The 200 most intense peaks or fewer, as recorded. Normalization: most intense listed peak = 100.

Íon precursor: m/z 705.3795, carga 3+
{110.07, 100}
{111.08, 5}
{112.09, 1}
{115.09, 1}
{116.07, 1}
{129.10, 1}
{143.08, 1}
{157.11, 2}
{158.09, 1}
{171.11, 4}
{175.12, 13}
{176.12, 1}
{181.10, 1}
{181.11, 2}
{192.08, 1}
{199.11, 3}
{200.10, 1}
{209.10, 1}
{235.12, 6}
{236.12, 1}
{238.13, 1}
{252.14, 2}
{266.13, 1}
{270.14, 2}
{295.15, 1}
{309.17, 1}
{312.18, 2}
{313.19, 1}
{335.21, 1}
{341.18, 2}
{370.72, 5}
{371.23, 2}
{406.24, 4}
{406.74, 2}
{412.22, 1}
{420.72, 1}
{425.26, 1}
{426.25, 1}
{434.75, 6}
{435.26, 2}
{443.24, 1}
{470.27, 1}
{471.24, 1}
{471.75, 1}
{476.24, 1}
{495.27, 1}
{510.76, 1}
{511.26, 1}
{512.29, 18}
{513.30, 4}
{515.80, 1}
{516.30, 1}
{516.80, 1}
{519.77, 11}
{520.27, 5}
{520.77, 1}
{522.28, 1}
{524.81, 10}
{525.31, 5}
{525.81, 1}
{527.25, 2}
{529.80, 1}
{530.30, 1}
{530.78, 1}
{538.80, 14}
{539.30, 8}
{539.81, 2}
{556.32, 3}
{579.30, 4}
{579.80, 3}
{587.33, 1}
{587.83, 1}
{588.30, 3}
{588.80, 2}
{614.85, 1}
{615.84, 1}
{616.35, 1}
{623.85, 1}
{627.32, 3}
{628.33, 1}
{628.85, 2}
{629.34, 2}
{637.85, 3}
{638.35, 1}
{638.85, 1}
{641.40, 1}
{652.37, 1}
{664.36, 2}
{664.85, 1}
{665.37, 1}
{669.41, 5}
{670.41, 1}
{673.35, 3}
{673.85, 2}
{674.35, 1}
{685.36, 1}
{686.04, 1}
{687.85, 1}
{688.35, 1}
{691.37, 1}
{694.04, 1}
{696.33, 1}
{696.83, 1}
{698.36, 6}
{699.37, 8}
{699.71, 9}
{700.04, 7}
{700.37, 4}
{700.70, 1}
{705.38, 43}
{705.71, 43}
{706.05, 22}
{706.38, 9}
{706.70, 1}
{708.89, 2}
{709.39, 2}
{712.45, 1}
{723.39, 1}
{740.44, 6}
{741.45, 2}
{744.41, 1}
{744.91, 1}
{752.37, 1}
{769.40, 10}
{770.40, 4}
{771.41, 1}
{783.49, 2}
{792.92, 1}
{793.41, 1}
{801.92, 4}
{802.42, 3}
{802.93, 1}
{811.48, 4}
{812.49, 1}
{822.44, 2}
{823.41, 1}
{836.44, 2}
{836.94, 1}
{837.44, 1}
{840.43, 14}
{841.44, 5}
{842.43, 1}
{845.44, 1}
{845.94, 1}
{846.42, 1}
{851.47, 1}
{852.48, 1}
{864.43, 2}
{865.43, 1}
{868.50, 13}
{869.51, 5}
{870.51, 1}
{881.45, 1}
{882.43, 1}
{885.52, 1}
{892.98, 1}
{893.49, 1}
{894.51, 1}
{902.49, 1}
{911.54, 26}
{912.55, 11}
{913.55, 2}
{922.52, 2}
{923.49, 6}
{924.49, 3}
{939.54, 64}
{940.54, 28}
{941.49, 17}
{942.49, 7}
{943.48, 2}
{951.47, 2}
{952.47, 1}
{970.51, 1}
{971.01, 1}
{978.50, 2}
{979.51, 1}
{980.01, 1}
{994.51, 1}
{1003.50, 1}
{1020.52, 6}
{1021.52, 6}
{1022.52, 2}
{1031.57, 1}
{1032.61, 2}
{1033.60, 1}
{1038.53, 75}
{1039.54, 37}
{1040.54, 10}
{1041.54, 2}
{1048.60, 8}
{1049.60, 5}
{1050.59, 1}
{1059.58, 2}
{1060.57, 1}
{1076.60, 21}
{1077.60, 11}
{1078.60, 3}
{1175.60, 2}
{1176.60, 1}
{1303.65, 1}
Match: RAQSLLAAGAHPTAAADSLHR [80%]; else RAQSILAAGAHPTAAADSLHR [20%]
The sequence fits with Ile and with Leu.
Observed mass: 2113.117 Da
Matched peaks, taking the likeliest candidate:
110.07,immonium H
111.08,immonium H iso1
112.09,immonium R-NH3
115.09,int(AA-CO)
143.08,int(AA)
157.11,y1-H2O
158.09,y1-NH3
171.11,int(PT-CO)
175.12,y1
176.12,y1 iso1
181.11,int(AH-CO)
199.11,int(PT)
200.10,int(AQ)
209.10,int(AH)
235.12,int(HP)
236.12,int(HP) iso1
252.14,int(PTA-H2O)
266.13,int(GAH)
270.14,int(PTA)
295.15,y2-NH3
312.18,y2
313.19,int(LAAG)
335.21,b6++
341.18,int(PTAA)
370.72,b7++
371.23,b7++ iso1
406.24,b8++
406.74,b8++ iso1
412.22,int(PTAAA)
420.72,y8++
425.26,y3
426.25,b9-NH3++
434.75,b9++
435.26,b9++ iso1
443.24,b4
470.27,b10++
471.24,y9++
471.75,y9++ iso1
495.27,y4-NH3
510.76,y10-H2O++
511.26,y10-H2O++ iso1
512.29,y4
513.30,y4 iso1
519.77,y10++
520.27,y10++ iso1
520.77,y10++ iso2
527.25,int(PTAAAD)
529.80,b11-H2O++
530.30,b11-H2O++ iso1
538.80,b11++
539.30,b11++ iso1
539.81,b11++ iso2
556.32,b5
579.30,y11-H2O++
579.80,y11-H2O++ iso1
587.33,b12++
587.83,b12++ iso1
588.30,y11++
588.80,y11++ iso1
627.32,y5
628.33,y5 iso1
628.85,b13-H2O++
629.34,b13-H2O++ iso1
637.85,b13++
638.35,b13++ iso1
638.85,b13++ iso2
669.41,b6
670.41,b6 iso1
687.85,y14++
688.35,y14++ iso1
698.36,y6
699.37,prec-H2O+++
699.71,prec-H2O+++ iso1
700.04,prec-H2O+++ iso2
700.37,prec-H2O+++ iso3
705.38,prec+++
705.71,prec+++ iso1
706.05,prec+++ iso2
706.38,prec+++ iso3
708.89,b15++
709.39,b15++ iso1
712.45,a7
740.44,b7
741.45,b7 iso1
744.41,b16++
744.91,b16++ iso1
752.37,y7-NH3
769.40,y7
770.40,y7 iso1
771.41,y7 iso2
783.49,a8
792.92,b17-H2O++
793.41,b17-H2O++ iso1
801.92,b17++
802.42,b17++ iso1
802.93,b17++ iso2
811.48,b8
812.49,b8 iso1
823.41,y8-NH3
840.43,y8
841.44,y8 iso1
845.44,b18++
845.94,b18++ iso1
851.47,b9-NH3
852.48,b9-NH3 iso1
868.50,b9
869.51,b9 iso1
870.51,b9 iso2
892.98,b19-H2O++
911.54,a10
912.55,a10 iso1
913.55,a10 iso2
922.52,b10-NH3
939.54,b10
940.54,b10 iso1
970.51,b20++
971.01,b20++ iso1
1020.52,y10-H2O
1038.53,y10
1039.54,y10 iso1
1040.54,y10 iso2
1041.54,y10 iso3
1048.60,a11
1049.60,a11 iso1
1059.58,b11-NH3
1076.60,b11
1077.60,b11 iso1
1078.60,b11 iso2
1175.60,y11
1176.60,y11 iso1
1303.65,y13

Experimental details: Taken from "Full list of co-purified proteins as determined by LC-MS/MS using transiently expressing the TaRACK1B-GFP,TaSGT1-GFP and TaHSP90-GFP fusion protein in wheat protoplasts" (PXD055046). Derived from Triticum aestivum. Conditions of this sample: material: protoplasts; genotype: transient expression of TaSGT1-GFP; treatment: bait TaSGT1-GFP; time: 16 h after transfection; extract: immunoprecipitation eluate. Proteins were subjected to digestion with trypsin. Fragmented by HCD.